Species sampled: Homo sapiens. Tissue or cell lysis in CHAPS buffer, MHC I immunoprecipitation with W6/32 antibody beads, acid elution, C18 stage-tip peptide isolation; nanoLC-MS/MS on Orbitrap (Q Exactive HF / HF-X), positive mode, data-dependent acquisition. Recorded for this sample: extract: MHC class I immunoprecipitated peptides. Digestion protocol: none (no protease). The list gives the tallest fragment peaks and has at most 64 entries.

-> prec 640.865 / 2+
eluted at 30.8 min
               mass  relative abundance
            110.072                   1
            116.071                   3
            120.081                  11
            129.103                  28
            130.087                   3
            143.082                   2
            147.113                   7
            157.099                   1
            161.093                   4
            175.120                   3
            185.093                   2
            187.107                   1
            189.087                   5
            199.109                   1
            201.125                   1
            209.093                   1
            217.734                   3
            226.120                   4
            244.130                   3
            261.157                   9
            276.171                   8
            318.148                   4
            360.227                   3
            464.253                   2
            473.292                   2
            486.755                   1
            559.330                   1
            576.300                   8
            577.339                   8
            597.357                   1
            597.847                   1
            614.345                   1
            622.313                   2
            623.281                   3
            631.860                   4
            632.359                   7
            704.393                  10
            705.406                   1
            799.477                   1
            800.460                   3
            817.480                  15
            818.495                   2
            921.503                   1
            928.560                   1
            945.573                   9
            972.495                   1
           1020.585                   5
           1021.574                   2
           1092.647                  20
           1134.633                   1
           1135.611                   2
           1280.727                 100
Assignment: STFKLKSEVNK
Confidence: 99%
Calculated mass: 1279.7136 Da; Matched intensity: 87%; Backbone bonds with an ion: 9 of 10; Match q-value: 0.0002; Organism: Homo sapiens; Neutral mass: 1279.715 Da
Labelled peaks: 120.081 [imm(F)] | 129.103 [y1-H2O] | 130.087 [y1-NH3] | 147.113 [y1] | 161.093 [a2] | 189.087 [b2] | 244.130 [y2-NH3] | 261.157 [y2] | 276.171 [int. FK] | 318.148 [b3-H2O] | 360.227 [y3] | 464.253 [b4] | 473.292 [y8++] | 559.330 [b5-H2O] | 576.300 [y5] | 577.339 [b5] | 597.357 [y10++] | 631.860 [precursor-H2O++] | 632.359 [precursor-NH3++] | 704.393 [y6] | 799.477 [y7-H2O] | 800.460 [y7-NH3] | 817.480 [y7] | 921.503 [b8] | 928.560 [y8-NH3] | 945.573 [y8] | 1020.585 [b9] | 1092.647 [y9] | 1134.633 [b10] | 1280.727 [precursor]